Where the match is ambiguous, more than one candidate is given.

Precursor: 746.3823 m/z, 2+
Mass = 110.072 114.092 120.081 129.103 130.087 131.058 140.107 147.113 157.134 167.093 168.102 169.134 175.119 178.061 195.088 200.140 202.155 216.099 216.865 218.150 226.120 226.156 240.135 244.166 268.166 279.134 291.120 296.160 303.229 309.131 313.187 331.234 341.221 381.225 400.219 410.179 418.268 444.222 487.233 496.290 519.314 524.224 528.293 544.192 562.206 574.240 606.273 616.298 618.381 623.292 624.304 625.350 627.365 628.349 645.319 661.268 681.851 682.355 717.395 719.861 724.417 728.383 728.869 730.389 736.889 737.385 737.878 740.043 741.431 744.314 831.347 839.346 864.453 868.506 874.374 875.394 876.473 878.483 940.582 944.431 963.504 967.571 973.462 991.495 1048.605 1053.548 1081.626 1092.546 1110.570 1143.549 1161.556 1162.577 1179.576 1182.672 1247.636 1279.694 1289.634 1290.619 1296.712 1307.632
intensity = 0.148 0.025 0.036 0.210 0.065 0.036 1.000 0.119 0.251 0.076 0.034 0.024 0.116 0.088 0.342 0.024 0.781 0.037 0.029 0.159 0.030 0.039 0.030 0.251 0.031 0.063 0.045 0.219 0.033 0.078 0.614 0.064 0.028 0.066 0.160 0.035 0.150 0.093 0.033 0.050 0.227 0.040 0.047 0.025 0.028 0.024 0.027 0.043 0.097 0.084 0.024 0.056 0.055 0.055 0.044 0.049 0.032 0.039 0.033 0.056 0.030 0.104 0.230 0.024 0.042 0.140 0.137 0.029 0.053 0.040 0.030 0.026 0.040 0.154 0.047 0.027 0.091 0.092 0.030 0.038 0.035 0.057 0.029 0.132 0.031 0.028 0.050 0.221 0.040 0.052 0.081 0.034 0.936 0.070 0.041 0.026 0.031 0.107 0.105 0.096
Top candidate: K(+56.03)QSTDEEVTSLAK [probable]
Chemical formula: C62H106N16O26
Theoretical neutral mass: 1490.7464 Da
Bond coverage: 11 of 12
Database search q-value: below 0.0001
From protein: Transcription elongation factor A protein 1 (TCEA1, P23193)
Precursor neutral mass: 1490.750 Da
Ions assigned: 147.11 y_1, 218.15 y_2, 331.23 y_3, 418.27 y_4, 519.31 y_5, 618.38 y_6, 876.47 y_8, 991.50 y_9, 1092.55 y_10, 1179.58 y_11, 1307.63 y_12, 313.19 b_2, 400.22 b_3, 616.30 b_5, 874.37 b_7, 973.46 b_8, 487.23 b_8^2, 129.10 y_1-H2O, 130.09 y_1-NH3, 200.14 y_2-H2O, 1161.56 y_11-H2O, 1289.63 y_12-H2O, 1290.62 y_12-NH3, 645.32 y_12-H2O^2, 296.16 b_2-NH3, 157.13 a_1, 737.39 parent-H2O^2, 737.88 parent-NH3^2, 216.10 internal QS

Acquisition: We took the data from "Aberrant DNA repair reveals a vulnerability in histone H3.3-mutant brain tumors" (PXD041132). Biological source: Homo sapiens. Experimental condition: strain: U2OS; material: cells (histone gel bands from total extract). Peptides were produced with trypsin as the protease. MS instrument: Q Exactive HF | fragmentation: HCD.